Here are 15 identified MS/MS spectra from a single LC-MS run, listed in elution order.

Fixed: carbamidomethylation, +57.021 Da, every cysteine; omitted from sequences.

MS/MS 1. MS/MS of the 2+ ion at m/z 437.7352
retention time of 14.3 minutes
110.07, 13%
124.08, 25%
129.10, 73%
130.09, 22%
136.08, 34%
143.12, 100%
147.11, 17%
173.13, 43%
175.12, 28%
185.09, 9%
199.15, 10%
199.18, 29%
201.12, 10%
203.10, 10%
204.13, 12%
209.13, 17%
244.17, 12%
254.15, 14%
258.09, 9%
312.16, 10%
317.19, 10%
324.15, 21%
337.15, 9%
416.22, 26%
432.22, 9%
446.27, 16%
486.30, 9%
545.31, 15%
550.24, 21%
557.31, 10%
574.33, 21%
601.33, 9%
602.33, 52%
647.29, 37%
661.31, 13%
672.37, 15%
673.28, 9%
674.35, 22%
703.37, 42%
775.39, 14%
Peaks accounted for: 175.12 [y1 +R], 317.19 [y3 +AA], 432.22 [y4 +D], 545.31 [y5 +I], 674.35 [y6 +E], 775.39 [y7 +T], 201.12 [b2 +VT], 173.13 [a2]
Assignment: VTEIDAAR
Estimated probability: 0.99
Precursor mass error: +0.3 ppm | Bond coverage: 6 of 7

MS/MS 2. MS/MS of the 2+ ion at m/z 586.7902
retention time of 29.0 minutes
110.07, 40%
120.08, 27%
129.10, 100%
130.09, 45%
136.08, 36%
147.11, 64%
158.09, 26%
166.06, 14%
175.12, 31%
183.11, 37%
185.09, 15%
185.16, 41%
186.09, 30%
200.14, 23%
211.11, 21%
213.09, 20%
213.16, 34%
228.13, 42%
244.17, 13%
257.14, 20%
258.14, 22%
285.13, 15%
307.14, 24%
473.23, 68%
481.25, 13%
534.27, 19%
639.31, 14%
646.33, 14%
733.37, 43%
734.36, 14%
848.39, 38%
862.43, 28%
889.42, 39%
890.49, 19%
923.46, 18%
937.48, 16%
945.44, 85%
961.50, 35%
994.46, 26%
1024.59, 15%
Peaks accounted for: 147.11 [y1 +K], 307.14 [y2 +C], 534.27 [y4 +NL], 733.37 [y6 +AQ], 848.39 [y7 +D], 945.44 [y8 +P], 473.23 [y8^2], 228.13 [b2 +IN], 639.31 [b6], 129.10 [y1-H2O], 130.09 [y1-NH3], 211.11 [b2-NH3], 200.14 [a2]
Assignment: INPDAQNLCK
Estimated probability: 0.99
Precursor mass error: +0.2 ppm | Bond coverage: 6 of 9

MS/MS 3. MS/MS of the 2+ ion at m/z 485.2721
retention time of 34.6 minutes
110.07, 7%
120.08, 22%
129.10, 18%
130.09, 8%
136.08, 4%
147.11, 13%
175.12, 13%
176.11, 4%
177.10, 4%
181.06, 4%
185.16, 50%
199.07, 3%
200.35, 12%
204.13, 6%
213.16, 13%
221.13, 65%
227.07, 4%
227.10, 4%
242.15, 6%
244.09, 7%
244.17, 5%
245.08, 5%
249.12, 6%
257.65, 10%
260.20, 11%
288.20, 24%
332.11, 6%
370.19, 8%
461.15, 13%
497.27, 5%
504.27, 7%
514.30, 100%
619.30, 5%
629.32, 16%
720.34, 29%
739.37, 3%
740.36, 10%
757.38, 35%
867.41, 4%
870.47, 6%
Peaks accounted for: 175.12 [y1 +R], 288.20 [y2 +I], 514.30 [y4 +PE], 257.65 [y4^2], 629.32 [y5 +D], 757.38 [y6 +Q], 870.47 [y7 +L], 213.16 [b2 +VL], 497.27 [y4-NH3], 739.37 [y6-H2O], 740.36 [y6-NH3], 370.19 [y6-H2O^2], 185.16 [a2], 227.10 [int. PE], 242.15 [int. LQ], 244.09 [int. QD]
Assignment: VLQDPEIR
Estimated probability: 0.99
Precursor mass error: +0.6 ppm | Bond coverage: 6 of 7
Another precursor seems to contribute: TFTDDEIK (2+), giving 147.11 [y1], 249.12 [b2], 260.20 [y2], 504.27 [y4], 619.30 [y5], 720.34 [y6], 867.41 [y7]

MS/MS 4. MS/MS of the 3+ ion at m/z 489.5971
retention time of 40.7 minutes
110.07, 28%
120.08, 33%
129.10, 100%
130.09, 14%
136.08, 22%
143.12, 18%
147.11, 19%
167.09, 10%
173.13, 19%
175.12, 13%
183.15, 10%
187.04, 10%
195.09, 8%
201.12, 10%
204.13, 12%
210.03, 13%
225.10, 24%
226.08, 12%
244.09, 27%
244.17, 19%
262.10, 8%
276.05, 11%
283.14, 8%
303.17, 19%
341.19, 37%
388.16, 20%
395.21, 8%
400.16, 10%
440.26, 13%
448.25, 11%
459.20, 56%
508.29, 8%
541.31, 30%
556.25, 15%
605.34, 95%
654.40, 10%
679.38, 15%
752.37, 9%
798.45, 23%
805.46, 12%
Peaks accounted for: 147.11 [y1 +K], 204.13 [y2 +G], 341.19 [y3 +H], 440.26 [y4 +V], 541.31 [y5 +T], 654.40 [y6 +L], 798.45 [y8 +GS], 225.10 [b2 +SH], 388.16 [b3 +Y], 459.20 [b4 +A], 556.25 [b5 +P], 129.10 [y1-H2O], 130.09 [y1-NH3], 395.21 [int. TVHG], 110.07 [immonium H], 136.08 [immonium Y]
Assignment: SHYAPLGSLTVHGK
Estimated probability: 0.99
Precursor mass error: +1.2 ppm | Bond coverage: 11 of 13

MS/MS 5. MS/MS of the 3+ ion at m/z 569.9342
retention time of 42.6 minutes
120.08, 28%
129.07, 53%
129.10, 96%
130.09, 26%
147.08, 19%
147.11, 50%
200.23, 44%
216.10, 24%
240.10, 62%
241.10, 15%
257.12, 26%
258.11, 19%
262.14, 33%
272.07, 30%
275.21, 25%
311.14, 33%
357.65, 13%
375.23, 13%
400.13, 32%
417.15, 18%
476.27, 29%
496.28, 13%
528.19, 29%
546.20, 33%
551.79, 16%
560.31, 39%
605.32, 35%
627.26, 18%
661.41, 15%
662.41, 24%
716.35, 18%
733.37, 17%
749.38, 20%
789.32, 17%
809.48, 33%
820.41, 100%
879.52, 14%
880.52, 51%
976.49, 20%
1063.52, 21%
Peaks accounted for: 147.11 [y1 +K], 262.14 [y2 +D], 476.27 [y4 +TI], 605.32 [y5 +E], 733.37 [y6 +Q], 820.41 [y7 +S], 976.49 [y9 +GV], 1063.52 [y10 +S], 546.20 [b4], 789.32 [b7 +VSG], 129.10 [y1-H2O], 130.09 [y1-NH3], 716.35 [y6-NH3], 272.07 [b2-H2O], 400.13 [b3-H2O], 528.19 [b4-H2O], 627.26 [b5-H2O], 216.10 [int. SQ], 240.10 [int. QE-H2O], 257.12 [int. QQ], 258.11 [int. QE], 417.15 [int. CQQ]
Assignment: ECQQVSGVSQETIDK
Estimated probability: 0.99
Precursor mass error: +1.5 ppm | Bond coverage: 10 of 14

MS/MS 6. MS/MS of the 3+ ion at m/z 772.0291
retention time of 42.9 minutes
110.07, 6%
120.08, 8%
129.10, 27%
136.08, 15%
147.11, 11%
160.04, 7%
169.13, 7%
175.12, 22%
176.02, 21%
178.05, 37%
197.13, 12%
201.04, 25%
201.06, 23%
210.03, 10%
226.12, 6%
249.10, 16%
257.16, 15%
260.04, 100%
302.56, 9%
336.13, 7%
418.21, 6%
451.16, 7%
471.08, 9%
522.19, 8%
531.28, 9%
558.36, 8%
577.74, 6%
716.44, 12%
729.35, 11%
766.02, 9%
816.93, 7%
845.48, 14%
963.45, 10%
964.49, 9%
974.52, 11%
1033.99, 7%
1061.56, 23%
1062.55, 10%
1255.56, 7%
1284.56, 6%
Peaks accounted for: 175.12 [y1 +R], 716.44 [y6], 845.48 [y7 +E], 974.52 [y8 +E], 1061.56 [y9 +S], 531.28 [y9^2], 816.93 [y15^2], 249.10 [b2 +(-17.03)-QH], 336.13 [b3 +S], 451.16 [b4 +D], 522.19 [b5 +A], 577.74 [b11^2], 257.16 [y2-NH3], 766.02 [precursor-H2O^3], 110.07 [immonium H]
Assignment: (-17.03)-QHSDACKAESGVSEESLNKVR
Estimated probability: 0.99
Precursor mass error: -0.0 ppm | Bond coverage: 11 of 20

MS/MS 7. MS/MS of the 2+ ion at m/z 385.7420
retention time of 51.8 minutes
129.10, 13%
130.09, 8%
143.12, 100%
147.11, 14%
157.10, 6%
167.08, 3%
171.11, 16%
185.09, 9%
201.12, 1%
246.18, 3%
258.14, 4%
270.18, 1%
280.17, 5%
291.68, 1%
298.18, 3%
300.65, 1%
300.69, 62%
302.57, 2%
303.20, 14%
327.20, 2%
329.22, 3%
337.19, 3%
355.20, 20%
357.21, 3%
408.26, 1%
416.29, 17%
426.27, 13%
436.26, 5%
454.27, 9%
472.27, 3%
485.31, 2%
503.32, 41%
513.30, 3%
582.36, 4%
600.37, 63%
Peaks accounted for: 147.11 [y1 +K], 246.18 [y2 +V], 303.20 [y3 +G], 416.29 [y4 +L], 503.32 [y5 +S], 600.37 [y6 +P], 300.69 [y6^2], 171.11 [b2 +GL], 355.20 [b4 +PS], 129.10 [y1-H2O], 130.09 [y1-NH3], 485.31 [y5-H2O], 582.36 [y6-H2O], 291.68 [y6-H2O^2], 337.19 [b4-H2O], 143.12 [a2], 327.20 [a4], 157.10 [int. GV], 167.08 [int. PS-H2O], 185.09 [int. PS], 201.12 [int. SL], 258.14 [int. SLG], 270.18 [int. LGV], 280.17 [int. LPS-H2O], 298.18 [int. LPS], 357.21 [int. SLGV], 454.27 [int. PSLGV]
Assignment: GLPSLGVK
Estimated probability: 0.99
Precursor mass error: -0.4 ppm | Bond coverage: 6 of 7

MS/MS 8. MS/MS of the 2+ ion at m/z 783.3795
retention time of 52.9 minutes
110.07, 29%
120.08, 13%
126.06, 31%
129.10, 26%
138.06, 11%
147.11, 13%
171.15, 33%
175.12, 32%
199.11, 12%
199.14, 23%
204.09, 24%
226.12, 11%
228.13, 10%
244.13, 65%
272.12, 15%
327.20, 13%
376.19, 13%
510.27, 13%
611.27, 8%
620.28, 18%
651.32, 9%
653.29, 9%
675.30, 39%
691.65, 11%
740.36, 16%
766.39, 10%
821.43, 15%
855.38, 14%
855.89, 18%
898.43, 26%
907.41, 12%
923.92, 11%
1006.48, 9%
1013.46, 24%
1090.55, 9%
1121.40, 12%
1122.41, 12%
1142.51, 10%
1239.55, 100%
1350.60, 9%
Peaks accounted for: 175.12 [y1 +R], 510.27 [y4 +FTS], 740.36 [y6 +TE], 898.43 [y8 +GT], 1013.46 [y9 +D], 1142.51 [y10 +E], 1239.55 [y11 +P], 620.28 [y11^2], 199.14 [b2 +VV], 327.20 [b3 +Q], 611.27 [y11-H2O^2], 1350.60 [y12-NH3], 675.30 [y12-H2O^2], 171.15 [a2], 226.12 [int. QP], 228.13 [int. VQ], 120.08 [immonium F]
Assignment: VVQPEDGTTEFTSR
Estimated probability: 0.99
Precursor mass error: +4.8 ppm | Bond coverage: 8 of 13

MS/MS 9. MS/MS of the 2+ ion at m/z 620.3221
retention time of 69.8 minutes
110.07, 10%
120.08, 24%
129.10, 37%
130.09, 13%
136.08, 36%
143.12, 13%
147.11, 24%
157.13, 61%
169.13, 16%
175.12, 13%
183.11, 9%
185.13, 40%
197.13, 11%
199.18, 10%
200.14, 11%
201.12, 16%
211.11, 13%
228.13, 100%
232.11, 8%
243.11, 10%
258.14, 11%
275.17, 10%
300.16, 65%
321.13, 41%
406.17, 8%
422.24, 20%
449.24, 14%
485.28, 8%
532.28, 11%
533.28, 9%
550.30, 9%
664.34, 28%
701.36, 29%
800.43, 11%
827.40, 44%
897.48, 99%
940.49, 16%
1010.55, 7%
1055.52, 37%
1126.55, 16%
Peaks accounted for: 147.11 [y1 +K], 275.17 [y2 +Q], 422.24 [y3 +F], 550.30 [y4 +Q], 664.34 [y5 +N], 827.40 [y6 +Y], 940.49 [y7 +L], 1055.52 [y8 +D], 1126.55 [y9 +A], 185.13 [b2 +LA], 300.16 [b3 +D], 129.10 [y1-H2O], 130.09 [y1-NH3], 258.14 [y2-NH3], 532.28 [y4-H2O], 533.28 [y4-NH3], 157.13 [a2], 243.11 [int. NQ], 406.17 [int. YNQ], 120.08 [immonium F], 136.08 [immonium Y]
Assignment: LADLYNQFQK
Estimated probability: 0.99
Precursor mass error: +0.1 ppm | Bond coverage: 9 of 9
Another precursor seems to contribute: LNIPVSEVNPR (2+), giving 175.12 [y1], 228.13 [b2], 485.28 [y4], 701.36 [y6], 800.43 [y7], 897.48 [y8]

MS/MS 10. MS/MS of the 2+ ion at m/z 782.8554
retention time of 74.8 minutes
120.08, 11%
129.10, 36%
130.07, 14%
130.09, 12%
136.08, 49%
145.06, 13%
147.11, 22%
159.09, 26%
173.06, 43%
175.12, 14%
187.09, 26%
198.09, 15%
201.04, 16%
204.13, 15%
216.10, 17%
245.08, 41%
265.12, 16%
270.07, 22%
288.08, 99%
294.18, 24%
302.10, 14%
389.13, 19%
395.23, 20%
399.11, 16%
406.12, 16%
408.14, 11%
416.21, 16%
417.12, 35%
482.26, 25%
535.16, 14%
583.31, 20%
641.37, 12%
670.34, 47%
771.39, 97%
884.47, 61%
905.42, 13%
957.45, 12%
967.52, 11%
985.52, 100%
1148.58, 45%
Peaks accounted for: 147.11 [y1 +K], 294.18 [y2 +F], 395.23 [y3 +T], 482.26 [y4 +S], 583.31 [y5 +T], 670.34 [y6 +S], 771.39 [y7 +T], 884.47 [y8 +L], 985.52 [y9 +T], 1148.58 [y10 +Y], 173.06 [b2 +DG], 288.08 [b3 +D], 417.12 [b4 +E], 129.10 [y1-H2O], 130.09 [y1-NH3], 270.07 [b3-H2O], 399.11 [b4-H2O], 145.06 [a2], 389.13 [a4], 245.08 [int. DE], 265.12 [int. YT], 302.10 [int. GDE], 408.14 [int. DEY], 120.08 [immonium F], 136.08 [immonium Y]
Assignment: DGDEYTLTSTSTFK
Estimated probability: 0.99
Precursor mass error: +1.4 ppm | Bond coverage: 12 of 13

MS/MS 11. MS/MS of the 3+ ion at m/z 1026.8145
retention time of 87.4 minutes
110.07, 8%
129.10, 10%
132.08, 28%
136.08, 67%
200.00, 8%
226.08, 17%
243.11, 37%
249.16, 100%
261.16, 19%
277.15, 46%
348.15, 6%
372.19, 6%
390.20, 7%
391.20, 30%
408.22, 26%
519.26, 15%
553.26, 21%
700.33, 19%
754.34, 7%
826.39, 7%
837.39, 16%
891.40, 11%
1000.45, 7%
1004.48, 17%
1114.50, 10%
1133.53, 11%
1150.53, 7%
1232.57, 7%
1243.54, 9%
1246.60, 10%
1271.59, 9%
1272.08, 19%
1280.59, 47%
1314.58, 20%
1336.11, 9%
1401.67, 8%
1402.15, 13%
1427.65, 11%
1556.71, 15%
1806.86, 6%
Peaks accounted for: 261.16 [y2 +NK], 390.20 [y3 +E], 553.26 [y4 +Y], 700.33 [y5 +F], 837.39 [y6 +H], 1000.45 [y7 +Y], 1114.50 [y8 +N], 1243.54 [y9 +E], 1314.58 [y10 +A], 1427.65 [y11 +I], 1556.71 [y12 +E], 1806.86 [y14 +HI], 1280.59 [y20^2], 277.15 [b2 +YI], 391.20 [b3 +N], 519.26 [b4 +Q], 826.39 [b13^2], 129.10 [y1-H2O], 372.19 [y3-H2O], 1271.59 [y20-H2O^2], 1272.08 [y20-NH3^2], 1336.11 [b21-H2O^2], 249.16 [a2], 243.11 [int. NQ], 348.15 [int. PSY], 754.34 [int. PSYYKD], 110.07 [immonium H], 136.08 [immonium Y]
Assignment: YINQPSYYKDHIEIAENYHFYENK
Estimated probability: 0.99
Precursor mass error: +0.7 ppm | Bond coverage: 15 of 23

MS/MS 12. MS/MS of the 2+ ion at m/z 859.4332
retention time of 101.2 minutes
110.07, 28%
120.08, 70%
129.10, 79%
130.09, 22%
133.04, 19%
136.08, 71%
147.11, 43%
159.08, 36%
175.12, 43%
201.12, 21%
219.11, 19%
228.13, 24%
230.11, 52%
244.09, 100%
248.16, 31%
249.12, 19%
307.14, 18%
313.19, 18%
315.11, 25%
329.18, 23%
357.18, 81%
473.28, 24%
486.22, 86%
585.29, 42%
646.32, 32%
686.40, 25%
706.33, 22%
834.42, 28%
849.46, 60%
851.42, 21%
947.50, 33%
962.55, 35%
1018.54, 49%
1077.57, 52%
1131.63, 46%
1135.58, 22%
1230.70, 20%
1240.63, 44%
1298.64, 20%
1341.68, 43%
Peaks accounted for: 175.12 [y1 +R], 473.28 [y4 +AQV], 686.40 [y6 +NV], 849.46 [y7 +Y], 962.55 [y8 +I], 1077.57 [y9 +D], 1240.63 [y10 +Y], 1341.68 [y11 +T], 159.08 [b2 +SA], 230.11 [b3 +A], 120.08 [immonium F], 136.08 [immonium Y]
Assignment: SAAFTYDIYNVAQVR
Estimated probability: 0.99
Precursor mass error: +2.7 ppm | Bond coverage: 10 of 14

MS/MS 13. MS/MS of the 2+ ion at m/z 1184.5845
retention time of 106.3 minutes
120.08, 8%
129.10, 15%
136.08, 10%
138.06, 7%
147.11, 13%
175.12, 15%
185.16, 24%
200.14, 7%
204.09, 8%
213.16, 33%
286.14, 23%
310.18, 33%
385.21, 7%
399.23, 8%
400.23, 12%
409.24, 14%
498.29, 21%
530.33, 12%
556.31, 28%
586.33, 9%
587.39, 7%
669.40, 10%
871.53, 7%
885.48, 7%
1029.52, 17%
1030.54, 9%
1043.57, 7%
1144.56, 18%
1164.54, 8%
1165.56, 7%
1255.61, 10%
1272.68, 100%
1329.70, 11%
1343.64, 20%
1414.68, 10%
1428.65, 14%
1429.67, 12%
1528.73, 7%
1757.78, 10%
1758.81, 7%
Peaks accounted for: 147.11 [y1 +K], 310.18 [y2 +Y], 409.24 [y3 +V], 556.31 [y4 +F], 669.40 [y5 +I], 1029.52 [y9], 1144.56 [y10 +D], 1343.64 [y12 +AQ], 1414.68 [y13 +A], 1528.73 [y14 +N], 1757.78 [y16 +ND], 213.16 [b2 +VI], 498.29 [b5 +IGD], 129.10 [y1-H2O], 185.16 [a2], 286.14 [int. IGD], 399.23 [int. IIGD], 120.08 [immonium F], 136.08 [immonium Y]
Assignment: VIIGDINDNAAQDGSSEIFVYK
Estimated probability: 0.99
Precursor mass error: -2.1 ppm | Bond coverage: 13 of 21

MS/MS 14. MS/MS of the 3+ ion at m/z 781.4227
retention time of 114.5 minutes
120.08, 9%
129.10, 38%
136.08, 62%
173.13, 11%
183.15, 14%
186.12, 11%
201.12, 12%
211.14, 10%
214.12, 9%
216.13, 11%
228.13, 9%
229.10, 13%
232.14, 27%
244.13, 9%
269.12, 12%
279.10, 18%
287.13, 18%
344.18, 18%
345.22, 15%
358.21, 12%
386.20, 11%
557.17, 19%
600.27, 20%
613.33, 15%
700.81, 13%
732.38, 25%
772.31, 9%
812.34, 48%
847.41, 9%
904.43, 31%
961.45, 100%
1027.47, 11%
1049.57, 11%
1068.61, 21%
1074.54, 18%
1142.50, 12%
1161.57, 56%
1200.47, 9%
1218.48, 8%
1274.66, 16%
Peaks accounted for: 232.14 [y2 +GR], 345.22 [y3 +I], 732.38 [y6 +NCI], 847.41 [y7 +D], 904.43 [y8 +G], 961.45 [y9 +G], 1074.54 [y10 +L], 1161.57 [y11 +S], 1274.66 [y12 +I], 287.13 [b3 +ATN], 386.20 [b4 +V], 613.33 [b6 +NI], 1068.61 [b10], 269.12 [b3-H2O], 358.21 [a4], 173.13 [int. IS-CO], 186.12 [int. NV-CO], 201.12 [int. IS], 214.12 [int. NV], 216.13 [int. DK-CO], 228.13 [int. NI], 244.13 [int. DK]
Assignment: ATNVNIVDKLISLGGDNCIIGR
Estimated probability: 0.99
Precursor mass error: +1.7 ppm | Bond coverage: 12 of 21

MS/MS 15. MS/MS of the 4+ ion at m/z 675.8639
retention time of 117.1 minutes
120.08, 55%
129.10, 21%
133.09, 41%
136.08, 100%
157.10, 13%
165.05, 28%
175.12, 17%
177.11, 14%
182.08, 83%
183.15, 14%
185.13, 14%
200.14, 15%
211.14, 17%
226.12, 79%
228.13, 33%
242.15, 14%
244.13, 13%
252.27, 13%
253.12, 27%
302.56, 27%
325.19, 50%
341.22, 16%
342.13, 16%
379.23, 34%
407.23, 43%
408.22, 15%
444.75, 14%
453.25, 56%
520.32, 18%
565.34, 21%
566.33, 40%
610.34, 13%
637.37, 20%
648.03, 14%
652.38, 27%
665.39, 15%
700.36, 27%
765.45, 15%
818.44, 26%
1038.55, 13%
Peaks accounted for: 182.08 [y1 +Y], 253.12 [y2 +A], 818.44 [y7], 226.12 [b2 +QP], 325.19 [b3 +V], 665.39 [b6 +VLQ], 1038.55 [b11], 407.23 [b4-NH3], 185.13 [int. LA], 200.14 [int. LN-CO], 228.13 [int. LN], 242.15 [int. LQ], 341.22 [int. VLQ], 453.25 [int. QVPQ], 566.33 [int. PQVQL], 637.37 [int. PQVQLA], 136.08 [immonium Y]
Assignment: QPVVLQGTTGGYLNNLQVPQVQLAY
Estimated probability: 0.90
Precursor mass error: -0.7 ppm | Bond coverage: 7 of 24

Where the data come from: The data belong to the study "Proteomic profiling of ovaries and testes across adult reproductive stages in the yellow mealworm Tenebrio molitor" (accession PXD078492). Sample source (organism): Tenebrio molitor. Sample details: material: ovary; time: 1 days post-eclosion. Enzyme: trypsin. The spectra come from Q Exactive HF, and fragmentation was by HCD.